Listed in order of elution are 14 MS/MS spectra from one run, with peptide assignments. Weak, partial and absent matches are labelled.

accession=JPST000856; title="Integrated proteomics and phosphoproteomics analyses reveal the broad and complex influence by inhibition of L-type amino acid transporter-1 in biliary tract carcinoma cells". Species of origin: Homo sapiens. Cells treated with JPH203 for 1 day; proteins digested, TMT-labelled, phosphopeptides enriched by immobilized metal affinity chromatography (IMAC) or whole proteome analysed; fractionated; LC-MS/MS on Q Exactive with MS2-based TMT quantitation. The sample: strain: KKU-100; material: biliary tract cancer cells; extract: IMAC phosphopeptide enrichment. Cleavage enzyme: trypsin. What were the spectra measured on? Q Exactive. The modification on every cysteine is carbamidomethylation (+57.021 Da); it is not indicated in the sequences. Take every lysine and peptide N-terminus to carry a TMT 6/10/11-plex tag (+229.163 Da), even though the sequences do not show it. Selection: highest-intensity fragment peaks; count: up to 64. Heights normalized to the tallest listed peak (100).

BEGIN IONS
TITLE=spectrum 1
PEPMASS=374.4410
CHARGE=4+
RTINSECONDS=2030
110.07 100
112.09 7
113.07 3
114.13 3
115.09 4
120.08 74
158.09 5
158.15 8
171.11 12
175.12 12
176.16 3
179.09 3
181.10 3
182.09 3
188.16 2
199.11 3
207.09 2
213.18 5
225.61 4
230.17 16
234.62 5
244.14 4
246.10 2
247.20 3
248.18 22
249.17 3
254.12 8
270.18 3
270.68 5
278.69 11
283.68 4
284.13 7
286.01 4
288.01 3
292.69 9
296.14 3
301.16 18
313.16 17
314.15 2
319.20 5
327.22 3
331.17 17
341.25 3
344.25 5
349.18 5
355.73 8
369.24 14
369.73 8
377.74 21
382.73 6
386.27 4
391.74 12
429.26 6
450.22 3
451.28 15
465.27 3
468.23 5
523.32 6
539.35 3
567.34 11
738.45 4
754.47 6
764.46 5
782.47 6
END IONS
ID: RPTPTFHSS(ph)R
Assignment confidence: probable, 85%
Close rivals: RPTPTFHS(ph)SR, unlikely, 10%
Calculated monoisotopic mass: 1493.7343 Da
Error: +0.4 ppm
Intensity explained: 56%
Interpreted peaks (top candidate):
175.12  y1+
386.27  b1+
292.69  b3++
782.47  b5+
391.74  b5++
465.27  b6++
158.09  y1-NH3+
244.14  y2-H3PO4+
331.17  y3-H3PO4+
468.23  y4-H3PO4+
234.62  y4-H3PO4++
567.34  b3-NH3+
283.68  b3-H2O++
764.46  b5-H2O+
382.73  b5-H2O++
754.47  a5+
171.11  int PT-CO
181.10  int PT-H2O
199.11  int PT
110.07  immonium H
112.09  immonium R-NH3
120.08  immonium F
230.17  cleaved tag

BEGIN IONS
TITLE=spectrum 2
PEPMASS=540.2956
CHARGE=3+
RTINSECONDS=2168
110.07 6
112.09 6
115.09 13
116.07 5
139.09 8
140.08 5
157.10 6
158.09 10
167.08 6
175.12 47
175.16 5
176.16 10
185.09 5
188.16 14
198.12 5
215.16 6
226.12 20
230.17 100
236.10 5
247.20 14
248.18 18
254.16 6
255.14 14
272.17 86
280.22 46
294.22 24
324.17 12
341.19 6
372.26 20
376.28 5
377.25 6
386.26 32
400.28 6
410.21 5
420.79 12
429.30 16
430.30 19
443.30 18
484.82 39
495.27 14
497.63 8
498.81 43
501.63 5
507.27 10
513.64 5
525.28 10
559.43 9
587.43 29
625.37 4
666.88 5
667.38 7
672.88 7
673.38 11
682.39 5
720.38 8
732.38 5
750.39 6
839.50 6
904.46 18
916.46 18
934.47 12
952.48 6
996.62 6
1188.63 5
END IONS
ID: KPSPQPSS(ph)PR
Assignment confidence: confident, 98%
Close rivals: none
Calculated monoisotopic mass: 1617.8646 Da
Error: +0.3 ppm
Intensity explained: 48%
Interpreted peaks:
175.12  y1+
272.17  y2+
587.43  b1+
294.22  b1++
386.26  b3++
996.62  b5+
498.81  b5++
158.09  y1-NH3+
254.16  y2-H2O+
255.14  y2-NH3+
341.19  y3-H3PO4+
525.28  y5-H3PO4+
750.39  y7-H3PO4+
934.47  y9-H3PO4+
377.25  b3-H2O++
625.37  b8-H3PO4++
559.43  a1+
112.09  immonium R-NH3
230.17  cleaved tag

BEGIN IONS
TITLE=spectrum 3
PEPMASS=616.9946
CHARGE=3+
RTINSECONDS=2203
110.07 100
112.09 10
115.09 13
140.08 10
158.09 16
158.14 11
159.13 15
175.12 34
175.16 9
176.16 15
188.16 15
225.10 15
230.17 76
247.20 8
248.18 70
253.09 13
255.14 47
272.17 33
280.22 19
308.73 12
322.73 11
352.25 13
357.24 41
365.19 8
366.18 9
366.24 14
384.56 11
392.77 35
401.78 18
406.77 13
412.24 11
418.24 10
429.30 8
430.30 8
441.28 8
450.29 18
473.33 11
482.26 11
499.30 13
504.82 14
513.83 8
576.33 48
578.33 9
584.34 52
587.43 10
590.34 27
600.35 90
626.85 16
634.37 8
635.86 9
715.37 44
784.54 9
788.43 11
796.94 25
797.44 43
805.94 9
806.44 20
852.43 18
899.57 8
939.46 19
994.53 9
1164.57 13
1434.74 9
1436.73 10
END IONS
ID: KGS(ph)VSHDTVQPR
Assignment confidence: confident, 99%
Close rivals: none
Calculated monoisotopic mass: 1847.9661 Da
Error: -2.2 ppm
Intensity explained: 56%
Interpreted peaks:
175.12  y1+
272.17  y2+
499.30  y4+
600.35  y5+
715.37  y6+
852.43  y7+
939.46  y8+
587.43  b1+
322.73  b2++
158.09  y1-NH3+
255.14  y2-NH3+
1164.57  y11-H3PO4+
357.24  b3-H3PO4++
406.77  b4-H3PO4++
899.57  b5-H3PO4+
450.29  b5-H3PO4++
576.33  b7-H3PO4++
626.85  b8-H3PO4++
584.34  precursor-H3PO4+++
225.10  int SH
253.09  int HD
110.07  immonium H
112.09  immonium R-NH3
230.17  cleaved tag

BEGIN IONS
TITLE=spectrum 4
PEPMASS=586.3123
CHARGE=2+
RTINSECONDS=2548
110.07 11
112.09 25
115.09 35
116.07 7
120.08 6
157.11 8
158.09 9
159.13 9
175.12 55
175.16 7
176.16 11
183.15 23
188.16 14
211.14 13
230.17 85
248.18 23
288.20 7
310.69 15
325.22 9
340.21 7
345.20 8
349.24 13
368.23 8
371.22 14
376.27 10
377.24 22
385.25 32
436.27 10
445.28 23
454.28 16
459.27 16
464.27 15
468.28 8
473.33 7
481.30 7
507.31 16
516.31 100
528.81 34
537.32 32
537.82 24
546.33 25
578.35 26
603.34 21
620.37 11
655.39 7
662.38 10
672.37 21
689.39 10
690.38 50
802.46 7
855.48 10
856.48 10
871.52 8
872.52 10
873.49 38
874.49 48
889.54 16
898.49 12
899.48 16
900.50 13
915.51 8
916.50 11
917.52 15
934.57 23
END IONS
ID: FSRS(ph)PIR
Assignment confidence: confident, 99%
Close rivals: none
Calculated monoisotopic mass: 1170.6113 Da
Error: -1.1 ppm
Intensity explained: 32%
Interpreted peaks:
175.12  y1+
288.20  y2+
385.25  y3+
377.24  b1+
464.27  b2+
620.37  b3+
157.11  y1-H2O+
158.09  y1-NH3+
368.23  y3-NH3+
454.28  y4-H3PO4+
603.34  b3-NH3+
689.39  b4-H3PO4+
345.20  b4-H3PO4++
349.24  a1+
436.27  a2+
537.32  precursor-H3PO4++
112.09  immonium R-NH3
120.08  immonium F
230.17  cleaved tag

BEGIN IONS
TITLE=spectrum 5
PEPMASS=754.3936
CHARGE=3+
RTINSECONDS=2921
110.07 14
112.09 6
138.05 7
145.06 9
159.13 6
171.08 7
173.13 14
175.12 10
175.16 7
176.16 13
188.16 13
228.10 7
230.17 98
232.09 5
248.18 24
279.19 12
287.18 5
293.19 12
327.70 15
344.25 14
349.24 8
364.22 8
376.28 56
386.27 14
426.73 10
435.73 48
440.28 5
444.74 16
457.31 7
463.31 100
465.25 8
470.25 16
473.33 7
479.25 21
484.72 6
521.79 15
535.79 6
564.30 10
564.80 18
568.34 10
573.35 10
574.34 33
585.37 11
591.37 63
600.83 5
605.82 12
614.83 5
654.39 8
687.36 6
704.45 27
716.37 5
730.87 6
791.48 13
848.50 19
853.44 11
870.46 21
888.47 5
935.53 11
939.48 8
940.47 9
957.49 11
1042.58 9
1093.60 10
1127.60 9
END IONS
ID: RAQS(ph)TDSLGTSGSLQSK
Assignment confidence: probable, 85%
Close rivals: none
Calculated monoisotopic mass: 2260.1466 Da
Error: +5.5 ppm
Intensity explained: 68%
Interpreted peaks:
376.28  y1+
463.31  y2+
591.37  y3+
704.45  y4+
791.48  y5+
848.50  y6+
935.53  y7+
1093.60  y9+
386.27  b1+
457.31  b2+
585.37  b3+
293.19  b3++
484.72  b6++
573.35  y3-H2O+
574.34  y3-NH3+
287.18  y3-H2O++
440.28  b2-NH3+
568.34  b3-NH3+
654.39  b4-H3PO4+
327.70  b4-H3PO4++
870.46  b6-H3PO4+
435.73  b6-H3PO4++
957.49  b7-H3PO4+
479.25  b7-H3PO4++
535.79  b8-H3PO4++
1127.60  b9-H3PO4+
564.30  b9-H3PO4++
614.83  b10-H3PO4++
145.06  int SG
232.09  int SGS
112.09  immonium R-NH3
230.17  cleaved tag

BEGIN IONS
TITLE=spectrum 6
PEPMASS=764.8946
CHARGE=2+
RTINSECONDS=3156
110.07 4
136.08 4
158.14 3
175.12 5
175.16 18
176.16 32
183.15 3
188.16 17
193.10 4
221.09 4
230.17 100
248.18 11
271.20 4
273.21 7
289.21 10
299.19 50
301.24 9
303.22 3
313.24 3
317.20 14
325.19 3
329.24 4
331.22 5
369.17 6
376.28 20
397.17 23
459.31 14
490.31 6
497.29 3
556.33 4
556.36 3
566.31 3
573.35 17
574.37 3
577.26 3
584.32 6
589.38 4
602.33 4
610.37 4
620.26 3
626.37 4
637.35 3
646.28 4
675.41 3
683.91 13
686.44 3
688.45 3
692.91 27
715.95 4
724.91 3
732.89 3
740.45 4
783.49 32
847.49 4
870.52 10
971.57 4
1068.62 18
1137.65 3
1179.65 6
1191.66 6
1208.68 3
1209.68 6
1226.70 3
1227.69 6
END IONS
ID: S(ph)PTSPLNM(ox)K
Assignment confidence: likely, 80%
Close rivals: SPTS(ph)PLNM(ox)K, unlikely, 10%
Interpreted peaks (top candidate):
376.28  y1+
637.35  y3+
847.49  y5+
397.17  b1+
459.31  y2-CH4SO+
573.35  y3-CH4SO+
686.44  y4-CH4SO+
783.49  y5-CH4SO+
870.52  y6-CH4SO+
971.57  y7-CH4SO+
1068.62  y8-CH4SO+
497.29  b3-H3PO4+
577.26  b3-H2O+
584.32  b4-H3PO4+
369.17  a1+
732.89  precursor-CH4SO++
230.17  cleaved tag

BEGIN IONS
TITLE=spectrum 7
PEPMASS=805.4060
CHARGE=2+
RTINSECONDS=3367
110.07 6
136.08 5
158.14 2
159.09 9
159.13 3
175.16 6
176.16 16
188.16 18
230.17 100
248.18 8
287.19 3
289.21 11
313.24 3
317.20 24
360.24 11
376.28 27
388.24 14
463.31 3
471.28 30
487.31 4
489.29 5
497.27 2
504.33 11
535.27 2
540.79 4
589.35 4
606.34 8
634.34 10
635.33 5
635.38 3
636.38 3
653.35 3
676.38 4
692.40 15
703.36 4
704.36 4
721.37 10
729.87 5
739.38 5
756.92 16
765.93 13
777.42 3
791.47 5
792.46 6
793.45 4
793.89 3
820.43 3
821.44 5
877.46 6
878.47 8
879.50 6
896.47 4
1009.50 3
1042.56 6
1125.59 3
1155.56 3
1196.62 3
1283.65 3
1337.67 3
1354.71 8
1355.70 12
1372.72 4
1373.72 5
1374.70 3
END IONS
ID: SATYS(ph)VGMQK
Assignment confidence: probable, 85%
Close rivals: SAT(ph)YSVGMQK, unlikely, 10%
Calculated monoisotopic mass: 1608.7988 Da
Error: -0.9 ppm
Intensity explained: 54%
Interpreted peaks (top candidate):
376.28  y1+
504.33  y2+
635.38  y3+
692.40  y4+
791.47  y5+
317.20  b1+
388.24  b2+
489.29  b3+
487.31  y2-NH3+
471.28  b3-H2O+
634.34  b4-H2O+
721.37  b5-H3PO4+
820.43  b6-H3PO4+
877.46  b7-H3PO4+
289.21  a1+
360.24  a2+
136.08  immonium Y
230.17  cleaved tag

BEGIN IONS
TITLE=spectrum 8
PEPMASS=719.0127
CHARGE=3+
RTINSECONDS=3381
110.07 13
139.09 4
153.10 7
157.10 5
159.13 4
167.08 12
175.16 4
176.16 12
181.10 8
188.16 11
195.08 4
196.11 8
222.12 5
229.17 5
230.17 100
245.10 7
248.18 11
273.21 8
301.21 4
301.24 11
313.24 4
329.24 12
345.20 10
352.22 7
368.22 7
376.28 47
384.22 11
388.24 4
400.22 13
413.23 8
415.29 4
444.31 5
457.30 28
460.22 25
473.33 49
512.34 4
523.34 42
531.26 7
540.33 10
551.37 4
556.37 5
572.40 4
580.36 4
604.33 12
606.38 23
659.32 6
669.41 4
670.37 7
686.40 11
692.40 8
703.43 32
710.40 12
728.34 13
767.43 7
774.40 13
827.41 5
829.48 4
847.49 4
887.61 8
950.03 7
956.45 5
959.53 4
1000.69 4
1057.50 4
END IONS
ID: VQM(ox)TS(ph)PSSTGSPM(ox)FK
Assignment confidence: possible, 55%
Close rivals: VQM(ox)TSPSSTGS(ph)PM(ox)FK, unlikely, 15%; VQM(ox)T(ph)SPSSTGSPM(ox)FK, unlikely, 15%
Interpreted peaks (top candidate):
376.28  y1+
523.34  y2+
670.37  y3+
767.43  y4+
384.22  y4++
329.24  b1+
457.30  b2+
604.33  b3+
606.38  y3-CH4SO+
703.43  y4-CH4SO+
352.22  y4-CH4SO++
847.49  y6-CH4SO+
540.33  b3-CH4SO+
774.40  b5-H3PO4+
301.24  a1+
230.17  cleaved tag

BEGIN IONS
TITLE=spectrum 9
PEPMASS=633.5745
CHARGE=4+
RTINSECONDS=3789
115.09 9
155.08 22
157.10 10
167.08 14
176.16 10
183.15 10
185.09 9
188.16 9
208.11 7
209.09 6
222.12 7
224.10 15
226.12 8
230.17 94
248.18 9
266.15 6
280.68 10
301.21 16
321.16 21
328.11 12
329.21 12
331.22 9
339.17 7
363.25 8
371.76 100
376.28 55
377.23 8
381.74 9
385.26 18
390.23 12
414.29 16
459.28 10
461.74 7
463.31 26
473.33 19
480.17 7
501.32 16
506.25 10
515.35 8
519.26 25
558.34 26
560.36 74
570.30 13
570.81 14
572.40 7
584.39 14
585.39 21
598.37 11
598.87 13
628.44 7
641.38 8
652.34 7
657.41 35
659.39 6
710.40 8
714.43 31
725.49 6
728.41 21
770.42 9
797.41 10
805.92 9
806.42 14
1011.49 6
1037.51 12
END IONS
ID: ALSGTS(ph)PDDVQPGPSVGPPSK
Assignment confidence: probable, 90%
Close rivals: ALSGTSPDDVQPGPS(ph)VGPPSK, unlikely, 5%
Calculated monoisotopic mass: 2530.2722 Da
Error: -1.3 ppm
Intensity explained: 45%
Interpreted peaks (top candidate):
376.28  y1+
463.31  y2+
560.36  y3+
280.68  y3++
657.41  y4+
329.21  y4++
714.43  y5+
301.21  b1+
414.29  b2+
501.32  b3+
558.34  b4+
659.39  b5+
641.38  b5-H2O+
728.41  b6-H3PO4+
473.33  a3+
328.11  int PDD
339.17  int PGPS
230.17  cleaved tag

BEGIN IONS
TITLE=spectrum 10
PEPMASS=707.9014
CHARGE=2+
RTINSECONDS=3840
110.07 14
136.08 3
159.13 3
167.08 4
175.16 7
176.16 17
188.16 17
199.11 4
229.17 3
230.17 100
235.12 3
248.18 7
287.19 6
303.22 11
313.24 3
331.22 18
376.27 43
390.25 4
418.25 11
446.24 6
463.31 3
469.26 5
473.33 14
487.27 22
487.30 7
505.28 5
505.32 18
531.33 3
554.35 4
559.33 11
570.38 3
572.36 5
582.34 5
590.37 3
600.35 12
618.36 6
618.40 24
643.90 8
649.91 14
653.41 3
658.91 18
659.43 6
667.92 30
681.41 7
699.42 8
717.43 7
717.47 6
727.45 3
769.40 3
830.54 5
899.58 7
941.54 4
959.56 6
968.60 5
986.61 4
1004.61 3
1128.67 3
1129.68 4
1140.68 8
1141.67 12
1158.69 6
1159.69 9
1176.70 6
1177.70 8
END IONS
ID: TSS(ph)LVLEK
Assignment confidence: confident, 99%
Close rivals: none
Calculated monoisotopic mass: 1413.7886 Da
Error: -0.2 ppm
Intensity explained: 50%
Interpreted peaks:
376.27  y1+
505.32  y2+
618.40  y3+
717.47  y4+
830.54  y5+
331.22  b1+
418.25  b2+
487.30  y2-H2O+
899.58  y6-H3PO4+
986.61  y7-H3PO4+
487.27  b3-H3PO4+
600.35  b4-H3PO4+
699.42  b5-H3PO4+
941.54  b7-H3PO4+
303.22  a1+
390.25  a2+
658.91  precursor-H3PO4++
230.17  cleaved tag

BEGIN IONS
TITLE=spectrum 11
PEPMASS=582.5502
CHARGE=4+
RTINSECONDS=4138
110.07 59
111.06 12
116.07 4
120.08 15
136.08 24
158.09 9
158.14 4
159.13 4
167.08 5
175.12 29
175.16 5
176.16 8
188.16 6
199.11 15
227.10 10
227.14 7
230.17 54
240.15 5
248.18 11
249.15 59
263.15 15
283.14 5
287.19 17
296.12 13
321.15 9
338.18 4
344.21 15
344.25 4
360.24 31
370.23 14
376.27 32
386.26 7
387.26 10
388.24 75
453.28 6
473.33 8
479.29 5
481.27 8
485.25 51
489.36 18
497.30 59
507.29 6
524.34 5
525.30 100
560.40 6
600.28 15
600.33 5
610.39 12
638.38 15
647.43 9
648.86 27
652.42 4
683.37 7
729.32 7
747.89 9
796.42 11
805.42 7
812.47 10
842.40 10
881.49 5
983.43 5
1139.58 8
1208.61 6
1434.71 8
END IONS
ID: GTHLPES(ph)PKLEDFYR
Assignment confidence: confident, 99%
Close rivals: none
Calculated monoisotopic mass: 2326.1764 Da
Error: -2.0 ppm
Intensity explained: 69%
Interpreted peaks:
175.12  y1+
338.18  y2+
485.25  y3+
600.28  y4+
729.32  y5+
842.40  y6+
600.33  y7++
648.86  y8++
287.19  b1+
388.24  b2+
525.30  b3+
263.15  b3++
638.38  b4+
158.09  y1-NH3+
321.15  y2-NH3+
683.37  y9-H3PO4++
747.89  y10-H3PO4++
796.42  y11-H3PO4++
370.23  b2-H2O+
507.29  b3-H2O+
360.24  a2+
497.30  a3+
610.39  a4+
199.11  int PE-CO
227.10  int PE
812.47  int PKLED
110.07  immonium H
120.08  immonium F
136.08  immonium Y
230.17  cleaved tag

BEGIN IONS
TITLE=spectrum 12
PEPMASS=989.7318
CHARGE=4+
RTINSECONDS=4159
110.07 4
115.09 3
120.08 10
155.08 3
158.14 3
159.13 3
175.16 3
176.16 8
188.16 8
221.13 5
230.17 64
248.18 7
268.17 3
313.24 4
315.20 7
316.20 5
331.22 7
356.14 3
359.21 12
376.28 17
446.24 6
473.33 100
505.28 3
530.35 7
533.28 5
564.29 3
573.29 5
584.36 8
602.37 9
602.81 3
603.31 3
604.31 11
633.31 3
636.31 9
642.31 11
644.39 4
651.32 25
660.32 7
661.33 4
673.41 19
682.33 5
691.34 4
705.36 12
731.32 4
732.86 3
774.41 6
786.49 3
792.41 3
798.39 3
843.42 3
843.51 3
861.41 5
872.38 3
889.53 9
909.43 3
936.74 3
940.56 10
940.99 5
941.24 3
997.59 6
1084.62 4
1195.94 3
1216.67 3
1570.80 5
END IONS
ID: ESSATSS(ph)QRSSPYGT(ph)LKPEEMSGPGLAEPK
Assignment confidence: unlikely, 20%
Close rivals: ESSATS(ph)SQRSSPYGT(ph)LKPEEMSGPGLAEPK, unlikely, 15%; ESSATSS(ph)QRSSPY(ph)GTLKPEEMSGPGLAEPK, unlikely, 15%; ESSATS(ph)SQRSSPY(ph)GTLKPEEMSGPGLAEPK, unlikely, 10%
Interpreted peaks (top candidate):
376.28  y1+
473.33  y2+
602.37  y3+
673.41  y4+
786.49  y5+
843.51  y6+
940.56  y7+
997.59  y8+
1084.62  y9+
1570.80  y13+
359.21  b1+
446.24  b2+
533.28  b3+
604.31  b4+
705.36  b5+
584.36  y3-H2O+
861.41  b7-H3PO4+
573.29  b9-H3PO4++
660.32  b11-H3PO4++
331.22  a1+
505.28  a3+
155.08  int GP
268.17  int PGL
356.14  int PEE
230.17  cleaved tag

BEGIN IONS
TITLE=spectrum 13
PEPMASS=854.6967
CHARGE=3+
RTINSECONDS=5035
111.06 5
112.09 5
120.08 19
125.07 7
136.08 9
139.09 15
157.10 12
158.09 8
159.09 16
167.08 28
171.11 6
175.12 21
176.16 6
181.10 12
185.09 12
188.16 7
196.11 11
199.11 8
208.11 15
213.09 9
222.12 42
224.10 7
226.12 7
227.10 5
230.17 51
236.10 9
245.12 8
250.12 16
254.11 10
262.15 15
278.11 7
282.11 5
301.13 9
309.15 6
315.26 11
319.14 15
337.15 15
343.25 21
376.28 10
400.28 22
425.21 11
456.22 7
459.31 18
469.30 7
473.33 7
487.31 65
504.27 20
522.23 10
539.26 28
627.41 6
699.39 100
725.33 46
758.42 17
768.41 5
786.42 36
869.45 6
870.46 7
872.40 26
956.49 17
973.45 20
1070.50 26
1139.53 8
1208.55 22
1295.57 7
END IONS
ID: LGSPDSTS(ph)PSSS(ph)PTFWNYSR
Assignment confidence: possible, 60%
Close rivals: LGSPDSTSPSS(ph)S(ph)PTFWNYSR, unlikely, 10%; LGSPDSTSPS(ph)SS(ph)PTFWNYSR, unlikely, 5%; LGSPDST(ph)SPSSS(ph)PTFWNYSR, unlikely, 5%
Interpreted peaks (top candidate):
175.12  y1+
262.15  y2+
425.21  y3+
539.26  y4+
725.33  y5+
872.40  y6+
973.45  y7+
1070.50  y8+
343.25  b1+
400.28  b2+
487.31  b3+
699.39  b5+
786.42  b6+
158.09  y1-NH3+
245.12  y2-NH3+
522.23  y4-NH3+
1139.53  y9-H3PO4+
469.30  b3-H2O+
768.41  b6-H2O+
869.45  b7-H2O+
956.49  b8-H3PO4+
315.26  a1+
459.31  a3+
758.42  a6+
157.10  int SP-CO
167.08  int SP-H2O
171.11  int PT-CO
181.10  int PT-H2O
185.09  int SP
199.11  int PT
213.09  int PD
250.12  int NY-CO
278.11  int NY
301.13  int WN
112.09  immonium R-NH3
120.08  immonium F
136.08  immonium Y
159.09  immonium W
230.17  cleaved tag

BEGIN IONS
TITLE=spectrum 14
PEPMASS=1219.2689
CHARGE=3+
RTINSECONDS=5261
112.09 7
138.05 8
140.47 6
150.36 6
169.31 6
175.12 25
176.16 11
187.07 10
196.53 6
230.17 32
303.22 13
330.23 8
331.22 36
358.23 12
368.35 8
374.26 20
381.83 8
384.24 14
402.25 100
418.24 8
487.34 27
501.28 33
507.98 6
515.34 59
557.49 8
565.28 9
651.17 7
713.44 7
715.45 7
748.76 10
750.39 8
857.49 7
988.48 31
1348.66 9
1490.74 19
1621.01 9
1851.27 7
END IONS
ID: TALPTSGSSAGELELLAGEVPARS(ph)PGAFDM(ox)SGVR
Assignment confidence: unlikely, 35%
Close rivals: TALPTSGS(ph)SAGELELLAGEVPARSPGAFDM(ox)SGVR, unlikely, 25%; TALPTSGSS(ph)AGELELLAGEVPARSPGAFDM(ox)SGVR, unlikely, 25%
Interpreted peaks (top candidate):
175.12  y1+
418.24  y4+
565.28  y5+
331.22  b1+
402.25  b2+
515.34  b3+
713.44  b5+
857.49  b7+
501.28  y5-CH4SO+
988.48  y10-CH4SO+
384.24  b2-H2O+
303.22  a1+
374.26  a2+
487.34  a3+
187.07  int GE
112.09  immonium R-NH3
230.17  cleaved tag